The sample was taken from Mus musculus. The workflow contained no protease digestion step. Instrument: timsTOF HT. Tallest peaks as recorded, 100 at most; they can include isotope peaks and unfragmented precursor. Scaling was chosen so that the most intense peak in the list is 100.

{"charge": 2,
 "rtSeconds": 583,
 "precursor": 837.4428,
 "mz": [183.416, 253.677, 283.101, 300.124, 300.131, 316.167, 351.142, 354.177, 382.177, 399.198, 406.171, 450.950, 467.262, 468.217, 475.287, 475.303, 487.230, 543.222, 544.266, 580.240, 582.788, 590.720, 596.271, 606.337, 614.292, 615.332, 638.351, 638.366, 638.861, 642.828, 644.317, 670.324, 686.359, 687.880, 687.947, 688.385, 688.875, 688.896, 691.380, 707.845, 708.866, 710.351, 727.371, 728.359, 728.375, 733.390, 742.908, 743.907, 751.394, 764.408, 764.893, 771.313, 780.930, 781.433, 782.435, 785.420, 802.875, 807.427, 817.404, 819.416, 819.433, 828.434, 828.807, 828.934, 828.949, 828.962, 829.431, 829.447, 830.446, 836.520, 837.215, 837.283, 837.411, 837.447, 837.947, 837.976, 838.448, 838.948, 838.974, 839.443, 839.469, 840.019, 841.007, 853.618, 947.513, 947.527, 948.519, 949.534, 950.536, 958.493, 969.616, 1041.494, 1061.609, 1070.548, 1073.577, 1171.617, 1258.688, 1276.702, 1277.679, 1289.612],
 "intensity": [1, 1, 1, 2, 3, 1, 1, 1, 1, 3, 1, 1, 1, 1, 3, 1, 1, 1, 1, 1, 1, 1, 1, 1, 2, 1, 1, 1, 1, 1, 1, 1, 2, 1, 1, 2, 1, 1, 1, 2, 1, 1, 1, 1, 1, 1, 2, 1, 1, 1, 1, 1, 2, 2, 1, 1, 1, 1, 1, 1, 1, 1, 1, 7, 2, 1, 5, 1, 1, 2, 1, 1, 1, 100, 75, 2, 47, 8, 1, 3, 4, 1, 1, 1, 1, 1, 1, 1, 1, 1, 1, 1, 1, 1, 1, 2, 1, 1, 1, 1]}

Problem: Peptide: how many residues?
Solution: Its length is 15 residues.

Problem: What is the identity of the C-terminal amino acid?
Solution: Lysine, K.

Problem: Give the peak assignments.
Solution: y(4) at 475.29, y(7) at 819.42, y(8) at 947.51, y(11)^2 at 638.35, y(12)^2 at 687.88, b(3) at 300.13, b(4) at 399.20, b(6) at 614.29, b(7) at 727.37, b(10) at 1070.55, b(13)^2 at 707.85, y(10)-NH3 at 1171.62, y(13)-H2O^2 at 742.91, b(3)-NH3 at 283.10, b(4)-NH3 at 382.18, b(5)-H2O at 468.22, b(6)-H2O at 596.27, b(7)-NH3 at 710.35, parent-H2O^2 at 828.43, parent-NH3^2 at 828.93, parent^2 at 837.45, b(7) M+1 at 728.38, parent-NH3^2 M+1 at 829.43, parent^2 M+1 at 837.95, parent^2 M+2 at 838.45, parent^2 M+3 at 838.95

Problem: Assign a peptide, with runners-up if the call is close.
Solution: NGQVSQLKSQESQIK - high, 99%

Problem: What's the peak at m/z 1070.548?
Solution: The ion b(10) accounts for m/z 1070.548: the first 10 residues (NGQVSQLKSQ), charge 1+.

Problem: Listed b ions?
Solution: b3, b4, b6, b7, b10 and b13.

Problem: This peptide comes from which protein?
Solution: Svs2 protein (Semg1, Q3B802), residues 99 to 113 (other genes whose proteins hold it: 1).

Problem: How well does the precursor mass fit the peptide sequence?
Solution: Since the calculated m/z is 837.4445, the error works out to -2.0 ppm.